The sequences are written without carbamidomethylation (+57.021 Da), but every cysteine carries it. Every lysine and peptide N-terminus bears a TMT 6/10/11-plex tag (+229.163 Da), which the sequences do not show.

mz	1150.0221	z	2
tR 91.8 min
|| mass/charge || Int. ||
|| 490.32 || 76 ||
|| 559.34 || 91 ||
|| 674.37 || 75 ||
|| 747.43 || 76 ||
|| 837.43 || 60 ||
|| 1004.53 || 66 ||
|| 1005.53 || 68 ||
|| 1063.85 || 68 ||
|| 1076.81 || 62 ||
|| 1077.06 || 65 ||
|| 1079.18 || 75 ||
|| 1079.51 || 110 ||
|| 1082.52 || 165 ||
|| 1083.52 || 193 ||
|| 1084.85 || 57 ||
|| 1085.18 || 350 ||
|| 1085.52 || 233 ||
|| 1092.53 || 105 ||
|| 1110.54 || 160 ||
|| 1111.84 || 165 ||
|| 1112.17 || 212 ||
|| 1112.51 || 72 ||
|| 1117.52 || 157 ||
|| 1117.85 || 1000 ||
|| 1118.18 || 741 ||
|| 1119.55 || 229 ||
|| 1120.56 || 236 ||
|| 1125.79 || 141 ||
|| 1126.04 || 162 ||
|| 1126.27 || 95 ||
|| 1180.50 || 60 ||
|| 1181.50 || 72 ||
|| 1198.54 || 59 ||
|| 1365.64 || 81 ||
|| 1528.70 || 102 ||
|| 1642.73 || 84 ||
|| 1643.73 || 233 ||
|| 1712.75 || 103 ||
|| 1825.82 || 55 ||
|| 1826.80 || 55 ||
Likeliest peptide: FIQEQEDNMYDS(ph)NK
Match confidence: very high, 99%
Modified residues: phosphorylation on S12
Calculated monoisotopic mass: 2298.0281 Da
Matched intensity: 25%
From protein: Uncharacterized protein (PF3D7_0912000, Q8I332)
Position in protein: 189-202
Observed mass: 2298.030 Da
Explained peaks: b2 = 490.32; y3-H3PO4 = 559.34; y4-H3PO4 = 674.37; b4 = 747.43; y5-H3PO4 = 837.43; b6 = 1004.53; b6 iso1 = 1005.53; y7-H3PO4 = 1082.52; y7-H3PO4 iso1 = 1083.52; b7 = 1119.55; b7 iso1 = 1120.56; y7 = 1180.50; y7 iso1 = 1181.50; b11 = 1642.73

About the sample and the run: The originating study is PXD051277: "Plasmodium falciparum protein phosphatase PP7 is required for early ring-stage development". Origin (species): Plasmodium falciparum 3D7. The sample: strain: 3D7 DiCre PP7-HA:loxP; material: schizonts (saponin-lysed parasite pellet); medium: RPMI 1640 with Albumax II in human erythrocytes; extract: SMOAC phosphopeptide enrichment, basic reversed-phase fractionation; tmt channels: vehicle (DMSO) vs rapamycin-induced PP7 disruption, 5 each; fraction: fraction 4. Digestion protease: trypsin. The mass spectrometer used was Orbitrap Eclipse, with CID as the fragmentation method.